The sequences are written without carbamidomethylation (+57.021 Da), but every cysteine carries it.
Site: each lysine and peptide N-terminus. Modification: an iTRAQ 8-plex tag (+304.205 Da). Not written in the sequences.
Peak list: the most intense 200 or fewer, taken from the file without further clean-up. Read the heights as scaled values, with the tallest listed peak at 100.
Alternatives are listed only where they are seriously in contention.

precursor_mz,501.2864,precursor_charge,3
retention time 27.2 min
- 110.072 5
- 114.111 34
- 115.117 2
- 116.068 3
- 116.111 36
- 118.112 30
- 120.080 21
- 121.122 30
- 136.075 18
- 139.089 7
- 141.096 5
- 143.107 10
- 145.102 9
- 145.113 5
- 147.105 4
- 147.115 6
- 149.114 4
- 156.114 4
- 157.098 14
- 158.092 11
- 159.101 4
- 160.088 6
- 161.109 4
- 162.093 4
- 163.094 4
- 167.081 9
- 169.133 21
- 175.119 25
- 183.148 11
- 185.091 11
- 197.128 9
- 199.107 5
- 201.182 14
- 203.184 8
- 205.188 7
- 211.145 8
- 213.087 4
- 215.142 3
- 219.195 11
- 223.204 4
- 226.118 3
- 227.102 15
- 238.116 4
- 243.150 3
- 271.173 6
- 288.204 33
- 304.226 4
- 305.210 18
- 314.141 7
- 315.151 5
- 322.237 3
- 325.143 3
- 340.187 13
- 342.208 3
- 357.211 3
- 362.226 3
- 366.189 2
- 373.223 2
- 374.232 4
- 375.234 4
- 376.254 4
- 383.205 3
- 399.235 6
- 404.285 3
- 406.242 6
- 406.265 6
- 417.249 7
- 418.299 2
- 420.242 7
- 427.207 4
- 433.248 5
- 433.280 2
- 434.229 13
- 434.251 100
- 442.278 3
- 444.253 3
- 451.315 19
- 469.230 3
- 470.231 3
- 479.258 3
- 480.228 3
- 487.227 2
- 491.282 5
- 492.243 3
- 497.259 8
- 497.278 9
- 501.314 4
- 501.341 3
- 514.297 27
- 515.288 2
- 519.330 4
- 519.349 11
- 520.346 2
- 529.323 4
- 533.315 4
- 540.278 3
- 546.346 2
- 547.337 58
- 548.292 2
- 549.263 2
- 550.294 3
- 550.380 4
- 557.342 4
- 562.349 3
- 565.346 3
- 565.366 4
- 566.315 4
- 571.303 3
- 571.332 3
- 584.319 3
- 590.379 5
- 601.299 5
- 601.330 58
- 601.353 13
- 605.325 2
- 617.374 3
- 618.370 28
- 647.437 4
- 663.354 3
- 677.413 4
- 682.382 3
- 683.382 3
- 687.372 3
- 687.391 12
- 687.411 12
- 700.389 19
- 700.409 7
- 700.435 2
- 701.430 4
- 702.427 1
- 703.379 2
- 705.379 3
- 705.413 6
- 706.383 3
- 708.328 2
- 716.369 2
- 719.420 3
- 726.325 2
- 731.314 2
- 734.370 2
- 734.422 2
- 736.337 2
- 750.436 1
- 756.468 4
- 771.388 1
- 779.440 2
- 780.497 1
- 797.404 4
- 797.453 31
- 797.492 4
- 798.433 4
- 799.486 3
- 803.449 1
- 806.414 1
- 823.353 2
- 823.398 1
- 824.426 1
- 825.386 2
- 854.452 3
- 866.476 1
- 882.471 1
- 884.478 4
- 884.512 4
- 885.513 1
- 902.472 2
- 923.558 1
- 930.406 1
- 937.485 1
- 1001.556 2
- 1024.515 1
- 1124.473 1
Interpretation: ELASPVSPELR
Reliability: near certain, 99%
Theoretical neutral mass: 1500.8455 Da | Matched intensity: 58% | Source protein: UBR-type domain-containing protein (UBR4, A0ABI7ZK53) | Taxon: Felis catus | Precursor neutral mass: 1500.837 Da
Assignments:
114.111  reporter ion
115.117  reporter ion
116.111  reporter ion
118.112  reporter ion
121.122  reporter ion
157.098  internal SP-CO
158.092  y1-NH3
167.081  internal SP-H2O
169.133  internal PV-CO
175.119  y1
185.091  internal SP
197.128  internal PV
199.107  internal PE-CO
227.102  internal PE
271.173  y2-NH3
288.204  y2
305.210  tag ion
340.187  internal PEL
399.235  y7^2+
406.265  a1
417.249  y3
434.229  y8-NH3^2+
434.251  b1
497.278  y4-NH3
514.297  y4
519.349  a2
529.323  b2-H2O
547.337  b2
590.379  a3
601.330  y5
618.370  b3
677.413  a4
682.382  y6-H2O
687.391  b4-H2O
700.389  y6
705.413  b4
779.440  y7-H2O
797.453  y7
866.476  y8-H2O
884.478  y8

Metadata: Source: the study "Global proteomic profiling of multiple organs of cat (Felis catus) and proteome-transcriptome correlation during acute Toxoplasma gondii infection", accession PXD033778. The specimen is from Felis catus. Conditions of this sample: time: 7 days post-infection. Enzymatic digestion was performed using trypsin. The instrument was TripleTOF 5600.